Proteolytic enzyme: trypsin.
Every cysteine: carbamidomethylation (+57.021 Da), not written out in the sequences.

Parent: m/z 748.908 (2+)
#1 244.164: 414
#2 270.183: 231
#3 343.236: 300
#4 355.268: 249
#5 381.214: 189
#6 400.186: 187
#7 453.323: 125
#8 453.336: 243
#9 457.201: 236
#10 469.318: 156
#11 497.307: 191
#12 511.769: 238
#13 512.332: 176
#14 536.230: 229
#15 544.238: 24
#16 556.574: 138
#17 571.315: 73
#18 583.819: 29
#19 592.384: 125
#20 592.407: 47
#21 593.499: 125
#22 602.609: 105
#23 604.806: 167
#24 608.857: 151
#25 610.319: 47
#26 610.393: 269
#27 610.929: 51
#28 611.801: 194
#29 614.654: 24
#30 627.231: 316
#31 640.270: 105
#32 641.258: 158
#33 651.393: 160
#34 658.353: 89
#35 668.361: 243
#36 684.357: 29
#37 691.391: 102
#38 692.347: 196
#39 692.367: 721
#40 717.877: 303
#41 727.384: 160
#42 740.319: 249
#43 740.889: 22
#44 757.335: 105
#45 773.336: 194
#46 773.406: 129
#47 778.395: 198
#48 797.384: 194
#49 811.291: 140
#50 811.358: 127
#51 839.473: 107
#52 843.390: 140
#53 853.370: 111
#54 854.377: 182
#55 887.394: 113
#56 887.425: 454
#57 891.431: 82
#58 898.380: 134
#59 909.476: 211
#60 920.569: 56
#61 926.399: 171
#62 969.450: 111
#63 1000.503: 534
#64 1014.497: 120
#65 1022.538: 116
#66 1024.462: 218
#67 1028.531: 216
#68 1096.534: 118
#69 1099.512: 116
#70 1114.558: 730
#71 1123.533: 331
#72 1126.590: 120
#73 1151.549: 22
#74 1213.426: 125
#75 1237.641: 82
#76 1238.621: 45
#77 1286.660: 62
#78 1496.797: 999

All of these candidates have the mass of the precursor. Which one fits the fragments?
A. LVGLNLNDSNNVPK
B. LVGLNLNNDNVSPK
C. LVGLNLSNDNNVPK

LVGLNLNDSNNVPK, choice A. How many b and y ions match? 12 for A, 8 for B and 10 for C.

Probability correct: 0.99
Annotated peaks: y2 244.164, y3 343.236, y5 571.315, y6 658.353, y8 887.425, y9 1000.503, y10 1114.558, y13++ 692.367, b3 270.183, b5 497.307, b6 610.393, b8 839.473, y10-H2O 1096.534, b6-H2O 592.384, b9-NH3 909.476, b10-H2O 1022.538, a5 469.318